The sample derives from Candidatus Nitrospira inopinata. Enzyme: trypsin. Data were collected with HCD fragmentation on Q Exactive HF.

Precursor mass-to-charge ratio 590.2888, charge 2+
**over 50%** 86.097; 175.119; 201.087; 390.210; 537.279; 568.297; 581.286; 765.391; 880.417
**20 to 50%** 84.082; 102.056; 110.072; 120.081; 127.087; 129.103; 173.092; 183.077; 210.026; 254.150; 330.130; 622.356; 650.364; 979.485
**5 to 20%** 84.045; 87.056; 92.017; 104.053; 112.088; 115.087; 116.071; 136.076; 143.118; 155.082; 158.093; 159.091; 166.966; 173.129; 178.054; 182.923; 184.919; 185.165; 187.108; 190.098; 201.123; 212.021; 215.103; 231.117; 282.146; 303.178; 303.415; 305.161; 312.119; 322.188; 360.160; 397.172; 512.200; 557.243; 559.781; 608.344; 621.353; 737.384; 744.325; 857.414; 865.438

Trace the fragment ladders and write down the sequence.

Taking the precursor at m/z 590.2888 with its charge of 2+, we get a neutral mass of 1178.563 Da.

y ions, from the C-terminus, starting at water plus a proton (19.018):
y1 175.119: +156.101 = R
y2 303.178: +128.059 = Q
y3 390.210: +87.032 = S
y4 537.279: +147.069 = F
y5 650.364: +113.085 = L/I
y6 765.391: +115.027 = D
y7 880.417: +115.026 = D
y8 979.485: +99.068 = V
What remains between the final y ion and the whole peptide (MH+)? 200.09 = a gap (could be A + E, in either order)

The steps fix (200.09 Da)VDDLFSQR, where a mass stands for residues that they leave open. Mass does not tell L from I, so L stands for either.

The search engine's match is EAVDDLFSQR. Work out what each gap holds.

EA accounts for the 200.09 gap (calc. 200.080).
Total: 1178.557 Da calculated, 1178.563 Da from the precursor.

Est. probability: 99%
Fragment ions: precursor-H2O²⁺ (581.286) | y7 (880.417) | Imm-L/I (86.097) | y1 (175.119) | y4 (537.279) | b2 (201.087) | y3 (390.210) | y6 (765.391) | a2 (173.092) | y5 (650.364) | Imm-F (120.081) | y8 (979.485) | internal VDD (330.130) | a1 (102.056) | b2-H2O (183.077) | b3-H2O (282.146) | Imm-E-H2O (84.045) | b5-H2O (512.200) | y1-NH3 (158.093) | internal VD (215.103) | internal VD-CO (187.108) | y2 (303.178) | Imm-R-NH3 (112.088) | b4-H2O (397.172)